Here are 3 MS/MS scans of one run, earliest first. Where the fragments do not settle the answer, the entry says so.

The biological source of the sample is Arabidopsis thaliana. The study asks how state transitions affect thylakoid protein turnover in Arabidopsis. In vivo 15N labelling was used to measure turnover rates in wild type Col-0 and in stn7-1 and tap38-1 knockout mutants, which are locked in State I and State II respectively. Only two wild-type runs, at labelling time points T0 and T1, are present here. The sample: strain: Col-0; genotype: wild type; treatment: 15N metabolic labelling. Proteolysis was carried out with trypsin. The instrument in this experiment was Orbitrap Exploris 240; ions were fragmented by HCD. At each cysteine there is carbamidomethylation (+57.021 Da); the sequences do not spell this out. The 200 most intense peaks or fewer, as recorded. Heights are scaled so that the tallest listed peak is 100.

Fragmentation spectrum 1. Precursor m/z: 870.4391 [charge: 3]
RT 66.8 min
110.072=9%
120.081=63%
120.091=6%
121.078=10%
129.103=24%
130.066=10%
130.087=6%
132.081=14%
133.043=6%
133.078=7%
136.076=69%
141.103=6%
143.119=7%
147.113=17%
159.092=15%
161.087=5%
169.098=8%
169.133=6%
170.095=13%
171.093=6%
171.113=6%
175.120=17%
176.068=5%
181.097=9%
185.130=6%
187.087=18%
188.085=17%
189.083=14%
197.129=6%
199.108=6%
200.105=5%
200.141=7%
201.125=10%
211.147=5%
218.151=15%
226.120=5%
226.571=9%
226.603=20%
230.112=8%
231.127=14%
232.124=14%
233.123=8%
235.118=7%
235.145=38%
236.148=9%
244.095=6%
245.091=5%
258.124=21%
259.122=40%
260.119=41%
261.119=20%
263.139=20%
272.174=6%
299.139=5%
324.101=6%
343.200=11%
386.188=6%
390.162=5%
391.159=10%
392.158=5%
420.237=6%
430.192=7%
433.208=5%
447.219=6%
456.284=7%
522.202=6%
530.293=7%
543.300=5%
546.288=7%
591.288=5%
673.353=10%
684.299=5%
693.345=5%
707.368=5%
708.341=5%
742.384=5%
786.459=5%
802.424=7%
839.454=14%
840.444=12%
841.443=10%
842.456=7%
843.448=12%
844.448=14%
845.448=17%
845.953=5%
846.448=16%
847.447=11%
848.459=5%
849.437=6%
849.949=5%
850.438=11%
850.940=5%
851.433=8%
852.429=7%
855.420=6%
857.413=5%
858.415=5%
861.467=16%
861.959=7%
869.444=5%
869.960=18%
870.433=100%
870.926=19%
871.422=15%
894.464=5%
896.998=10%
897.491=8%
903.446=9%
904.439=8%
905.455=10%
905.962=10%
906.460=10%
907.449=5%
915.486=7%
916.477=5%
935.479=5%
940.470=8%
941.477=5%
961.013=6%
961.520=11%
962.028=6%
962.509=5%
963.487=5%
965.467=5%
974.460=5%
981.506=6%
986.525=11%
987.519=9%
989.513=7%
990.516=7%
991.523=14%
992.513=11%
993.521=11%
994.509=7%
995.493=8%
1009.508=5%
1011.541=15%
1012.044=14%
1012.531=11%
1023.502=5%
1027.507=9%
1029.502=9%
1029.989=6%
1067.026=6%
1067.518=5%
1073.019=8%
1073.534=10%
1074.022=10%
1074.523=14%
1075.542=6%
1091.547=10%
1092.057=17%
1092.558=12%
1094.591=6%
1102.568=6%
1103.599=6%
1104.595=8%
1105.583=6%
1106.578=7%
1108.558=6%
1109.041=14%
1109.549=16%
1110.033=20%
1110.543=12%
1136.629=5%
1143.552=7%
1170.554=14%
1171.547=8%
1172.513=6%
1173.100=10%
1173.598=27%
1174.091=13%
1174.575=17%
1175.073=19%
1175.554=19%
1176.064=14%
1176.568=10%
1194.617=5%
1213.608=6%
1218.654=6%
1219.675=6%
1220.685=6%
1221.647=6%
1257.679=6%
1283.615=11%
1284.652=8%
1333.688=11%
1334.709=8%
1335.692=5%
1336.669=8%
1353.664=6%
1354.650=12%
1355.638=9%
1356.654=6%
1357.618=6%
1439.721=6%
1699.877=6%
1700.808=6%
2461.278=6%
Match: VYYCTQAAIRPPTFVFFVNDAK as its M+2 isotope
Conf.: tentative
Alternatives: VYYCTQ[Deamidated]AAIRPPTFVFFVNDAK as its M+1 isotope (speculative)
Either deamidation, or the instrument picked a heavier isotope.
Neutral mass: 2608.295 Da (M+2 peak)
Peak identities for the first candidate:
ion	m/z
immonium F	120.081
y1-18	129.103
y1-17	130.087
immonium C(cam)	133.043
immonium Y	136.076
y1	147.113
y2-18	200.141
y2-17	201.125
y2	218.151
a2	235.145
a2 M+1	236.148
b2	263.139
y4-17	430.192
y4	447.219
y5	546.288
y6	693.345
y15^2	861.467
y16^2	896.998
y17^2	961.013
y17^2 M+1	961.520
y17^2 M+2	962.028
y18^2	1011.541
y18^2 M+1	1012.044
y19^2	1091.547
y19^2 M+1	1092.057
y19^2 M+2	1092.558
y20^2	1173.100
y20^2 M+1	1173.598
y20^2 M+2	1174.091
y11	1284.652

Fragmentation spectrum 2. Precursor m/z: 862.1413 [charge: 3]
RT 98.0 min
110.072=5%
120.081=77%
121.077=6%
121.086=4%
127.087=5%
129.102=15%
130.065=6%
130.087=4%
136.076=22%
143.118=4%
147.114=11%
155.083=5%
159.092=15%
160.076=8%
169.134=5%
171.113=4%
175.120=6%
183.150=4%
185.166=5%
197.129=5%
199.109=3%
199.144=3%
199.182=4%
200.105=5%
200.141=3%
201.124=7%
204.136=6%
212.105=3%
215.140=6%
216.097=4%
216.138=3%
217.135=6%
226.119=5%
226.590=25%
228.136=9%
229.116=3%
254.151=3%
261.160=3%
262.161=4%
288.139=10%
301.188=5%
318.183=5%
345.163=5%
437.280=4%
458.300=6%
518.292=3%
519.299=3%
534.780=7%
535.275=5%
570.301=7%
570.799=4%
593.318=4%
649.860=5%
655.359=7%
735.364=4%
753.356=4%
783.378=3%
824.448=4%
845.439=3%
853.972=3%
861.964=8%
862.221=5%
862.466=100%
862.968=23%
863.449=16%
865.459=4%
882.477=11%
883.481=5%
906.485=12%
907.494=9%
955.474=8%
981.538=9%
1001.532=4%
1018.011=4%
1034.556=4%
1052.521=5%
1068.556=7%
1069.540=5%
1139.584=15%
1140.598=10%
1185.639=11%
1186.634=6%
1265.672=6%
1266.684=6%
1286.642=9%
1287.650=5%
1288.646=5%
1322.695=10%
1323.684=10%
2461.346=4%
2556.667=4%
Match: ELAN[Ammonia-loss]GRLAM[Oxidation]LAFLGFVVQHNVTGK
Conf.: speculative
Alternatives: nothing close
Neutral mass: 2583.402 Da
Peak identities:
ion	m/z
immonium H	110.072
immonium F	120.081
immonium F M+1	121.086
y1-18	129.102
y1-17	130.087
y1	147.114
y2	204.136
a2	215.140
FLG internal	318.183
y5	518.292
b10^2	534.780
b11^2	570.301
b11^2 M+1	570.799
y11^2	593.318
y12^2	649.860
y6	655.359
y8-17	865.459
y8	882.477
y8 M+1	883.481
b9	955.474
y9	981.538
b10	1068.556
b11	1139.584
y11	1185.639
y11 M+1	1186.634
b12	1286.642
b12 M+1	1287.650
b12 M+2	1288.646

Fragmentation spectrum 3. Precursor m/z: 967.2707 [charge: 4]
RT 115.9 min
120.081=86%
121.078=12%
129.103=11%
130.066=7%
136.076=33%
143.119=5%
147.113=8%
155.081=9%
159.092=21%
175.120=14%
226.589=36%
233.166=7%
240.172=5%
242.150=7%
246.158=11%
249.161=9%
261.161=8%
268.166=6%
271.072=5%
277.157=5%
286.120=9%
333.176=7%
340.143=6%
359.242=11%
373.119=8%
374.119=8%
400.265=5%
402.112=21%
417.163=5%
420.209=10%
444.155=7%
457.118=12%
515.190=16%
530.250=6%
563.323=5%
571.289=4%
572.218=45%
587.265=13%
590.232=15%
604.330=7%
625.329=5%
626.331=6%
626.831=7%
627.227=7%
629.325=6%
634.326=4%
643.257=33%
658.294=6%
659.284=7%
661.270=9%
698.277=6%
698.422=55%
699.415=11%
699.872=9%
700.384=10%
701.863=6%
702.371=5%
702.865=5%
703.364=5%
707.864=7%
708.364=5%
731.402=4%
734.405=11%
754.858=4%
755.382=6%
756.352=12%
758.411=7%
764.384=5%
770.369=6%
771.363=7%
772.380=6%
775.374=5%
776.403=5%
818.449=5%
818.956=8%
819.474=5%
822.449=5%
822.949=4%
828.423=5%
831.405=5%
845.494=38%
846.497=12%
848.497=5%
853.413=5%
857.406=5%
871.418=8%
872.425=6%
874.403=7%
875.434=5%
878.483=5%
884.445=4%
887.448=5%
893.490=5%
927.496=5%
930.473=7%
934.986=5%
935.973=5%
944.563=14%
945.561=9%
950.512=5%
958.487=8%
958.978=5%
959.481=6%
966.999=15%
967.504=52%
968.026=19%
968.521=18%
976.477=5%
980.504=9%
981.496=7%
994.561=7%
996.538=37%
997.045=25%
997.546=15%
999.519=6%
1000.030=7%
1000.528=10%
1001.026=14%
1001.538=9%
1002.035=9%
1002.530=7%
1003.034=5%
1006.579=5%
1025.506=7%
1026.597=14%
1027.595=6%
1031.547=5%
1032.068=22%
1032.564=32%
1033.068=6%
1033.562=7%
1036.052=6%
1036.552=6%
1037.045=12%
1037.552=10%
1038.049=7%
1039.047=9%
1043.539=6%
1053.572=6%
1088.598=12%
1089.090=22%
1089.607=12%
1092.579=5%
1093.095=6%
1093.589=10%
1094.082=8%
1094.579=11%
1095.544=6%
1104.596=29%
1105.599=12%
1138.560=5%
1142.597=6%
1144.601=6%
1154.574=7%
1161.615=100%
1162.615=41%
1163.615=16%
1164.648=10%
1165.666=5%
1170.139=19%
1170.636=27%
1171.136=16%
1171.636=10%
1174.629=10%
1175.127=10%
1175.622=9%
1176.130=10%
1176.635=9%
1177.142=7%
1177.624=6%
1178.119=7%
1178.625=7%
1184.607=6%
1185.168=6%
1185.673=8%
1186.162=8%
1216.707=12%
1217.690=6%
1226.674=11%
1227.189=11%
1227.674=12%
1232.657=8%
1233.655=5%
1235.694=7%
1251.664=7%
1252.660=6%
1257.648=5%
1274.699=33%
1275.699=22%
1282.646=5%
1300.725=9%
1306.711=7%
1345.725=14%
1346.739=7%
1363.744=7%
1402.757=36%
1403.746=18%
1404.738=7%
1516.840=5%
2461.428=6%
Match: HWGEFITP[Oxidation]GILFLYIAGWIGWVGRSYLIAISGEK
Conf.: speculative
Alternatives: HW[Oxidation]GEFITPGILFLYIAGWIGWVGRSYLIAISGEK (speculative)
The peaks do not settle the modification site.
Neutral mass: 3865.054 Da
Peak identities for the first candidate:
ion	m/z
immonium F	120.081
y1-18	129.103
y2-17^2	130.066
immonium Y	136.076
y1	147.113
immonium W	159.092
IAG internal	242.150
y3	333.176
y4	420.209
y6	604.330
b11-18^2	625.329
b11^2	634.326
y7-18	699.415
y7-17	700.384
b12^2	707.864
b12^2 M+1	708.364
b6	770.369
y15^2	818.449
y15^2 M+1	818.956
b7-18	853.413
b7	871.418
b7 M+1	872.425
y18^2	996.538
y18^2 M+1	997.045
y18^2 M+2	997.546
y19^2	1032.068
y19^2 M+1	1032.564
y19^2 M+2	1033.068
y19^2 M+3	1033.562
y20^2	1088.598
y20^2 M+1	1089.090
b20^2	1144.601
b10	1154.574
y21-17^2	1161.615
y21^2	1170.139
y21^2 M+1	1170.636
y21^2 M+2	1171.136
y21^2 M+3	1171.636
y22^2	1226.674